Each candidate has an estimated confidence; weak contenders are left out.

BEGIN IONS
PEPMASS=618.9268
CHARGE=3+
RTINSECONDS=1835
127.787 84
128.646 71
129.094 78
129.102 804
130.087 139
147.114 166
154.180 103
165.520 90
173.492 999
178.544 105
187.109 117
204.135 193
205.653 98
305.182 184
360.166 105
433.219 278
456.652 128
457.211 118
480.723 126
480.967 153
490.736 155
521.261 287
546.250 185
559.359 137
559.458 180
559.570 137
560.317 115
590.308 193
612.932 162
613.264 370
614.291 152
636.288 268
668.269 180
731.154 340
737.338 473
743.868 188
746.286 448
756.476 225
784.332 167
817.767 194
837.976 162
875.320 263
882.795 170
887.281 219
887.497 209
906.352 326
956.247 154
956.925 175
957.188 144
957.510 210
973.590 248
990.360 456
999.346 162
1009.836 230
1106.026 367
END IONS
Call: SERPC[Carboxymethyl]DEDKTDSETGK (99%)
PTMs: carboxymethylation on C5
Precursor mass error: +0.0 ppm
Matched intensity: 41%
Backbone bonds with an ion: 9 of 15
From protein: Zinc finger protein 280C (ZNF280C, Q8ND82)
Protein positions: 274-289
Precursor neutral mass: 1853.759 Da
Order not fixed by the main ion series: S1-D6, S12-E13
Fragment matches:
mz,ion
129.10,y1-H2O
130.09,y1-NH3
147.11,y1
187.11,y2-NH3
204.14,y2
305.18,y3
360.17,y7-H2O 2+
433.22,y8 2+
490.74,y9 2+
521.26,y5
546.25,y10-H2O 2+
612.93,p-H2O 3+
613.26,p-NH3 3+
636.29,y6
737.34,y7
746.29,b6
875.32,b7
990.36,b8

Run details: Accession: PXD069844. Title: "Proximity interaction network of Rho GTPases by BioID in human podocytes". The sample comes from Homo sapiens. Conditions of this sample: material: immortalized podocytes, streptavidin pulldown; treatment: BioID bait Rac1; genotype: wild type. Proteolytic enzyme: trypsin. Data acquired on Orbitrap Fusion.